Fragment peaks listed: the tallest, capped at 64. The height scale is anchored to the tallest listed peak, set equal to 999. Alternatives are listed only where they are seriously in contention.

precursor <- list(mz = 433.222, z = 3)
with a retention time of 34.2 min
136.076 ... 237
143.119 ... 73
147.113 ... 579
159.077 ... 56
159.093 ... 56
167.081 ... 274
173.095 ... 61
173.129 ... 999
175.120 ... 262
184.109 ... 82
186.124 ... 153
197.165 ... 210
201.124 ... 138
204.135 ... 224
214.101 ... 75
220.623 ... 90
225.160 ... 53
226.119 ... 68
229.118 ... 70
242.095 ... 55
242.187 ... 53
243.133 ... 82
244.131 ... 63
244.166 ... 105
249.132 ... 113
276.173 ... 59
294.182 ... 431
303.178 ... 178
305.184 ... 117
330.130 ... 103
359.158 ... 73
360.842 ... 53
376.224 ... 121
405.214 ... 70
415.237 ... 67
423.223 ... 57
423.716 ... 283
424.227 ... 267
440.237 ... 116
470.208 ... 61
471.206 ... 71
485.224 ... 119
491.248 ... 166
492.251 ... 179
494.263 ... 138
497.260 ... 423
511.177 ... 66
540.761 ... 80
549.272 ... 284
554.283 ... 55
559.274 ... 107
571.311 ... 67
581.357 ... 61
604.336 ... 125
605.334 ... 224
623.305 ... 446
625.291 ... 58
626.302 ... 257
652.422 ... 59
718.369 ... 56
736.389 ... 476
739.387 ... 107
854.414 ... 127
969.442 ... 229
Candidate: SIKDDLEGHQR, 99%
Chemical formula: C53H88N18O20
Matched intensity: 36%
Bonds covered: 9 of 10
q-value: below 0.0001
Neutral mass: 1296.644 Da
Order not fixed by the main ion series: S1-I2
Annotated peaks:
136.076 ... 237 (?)
143.119 ... 73 (?)
147.113 ... 579 (?)
159.077 ... 56 (?)
159.093 ... 56 (?)
167.081 ... 274 (?)
173.095 ... 61 (?)
173.129 ... 999 (a2+)
175.120 ... 262 (y1+)
184.109 ... 82 (?)
186.124 ... 153 (?)
197.165 ... 210 (?)
201.124 ... 138 (b2+)
204.135 ... 224 (?)
214.101 ... 75 (?)
220.623 ... 90 (y3++)
225.160 ... 53 (?)
226.119 ... 68 (?)
229.118 ... 70 (?)
242.095 ... 55 (?)
242.187 ... 53 (?)
243.133 ... 82 (?)
244.131 ... 63 (?)
244.166 ... 105 (?)
249.132 ... 113 (y4++)
276.173 ... 59 (?)
294.182 ... 431 (?)
303.178 ... 178 (y2+)
305.184 ... 117 (?)
330.130 ... 103 (?)
359.158 ... 73 (KDD internal)
360.842 ... 53 (?)
376.224 ... 121 (?)
405.214 ... 70 (?)
415.237 ... 67 (?)
423.223 ... 57 (?)
423.716 ... 283 (?)
424.227 ... 267 (?)
440.237 ... 116 (y3+)
470.208 ... 61 (?)
471.206 ... 71 (?)
485.224 ... 119 (y8++)
491.248 ... 166 (?)
492.251 ... 179 (?)
494.263 ... 138 (?)
497.260 ... 423 (y4+)
511.177 ... 66 (?)
540.761 ... 80 (y9-NH3++)
549.272 ... 284 (y9++)
554.283 ... 55 (?)
559.274 ... 107 (b5+)
571.311 ... 67 (?)
581.357 ... 61 (?)
604.336 ... 125 (?)
605.334 ... 224 (?)
623.305 ... 446 (?)
625.291 ... 58 (?)
626.302 ... 257 (y5+)
652.422 ... 59 (?)
718.369 ... 56 (?)
736.389 ... 476 (?)
739.387 ... 107 (y6+)
854.414 ... 127 (y7+)
969.442 ... 229 (y8+)
Probable co-eluting peptide: KIEAEFK/2 at m/z 432.75, with y1+ = 147.113, b2+ = 242.187, y2+ = 294.182, y3+ = 423.223, y4+ = 494.263, b5+ = 571.311, y5+ = 623.305, y6+ = 736.389

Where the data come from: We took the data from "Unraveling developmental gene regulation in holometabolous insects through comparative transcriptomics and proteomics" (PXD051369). Species sampled: Bombyx mori. The sample: material: whole animal; time: pupa, day 3 post-pupation; stage: pupa. Digest: trypsin. How were the spectra acquired? On Orbitrap Exploris 480, using HCD.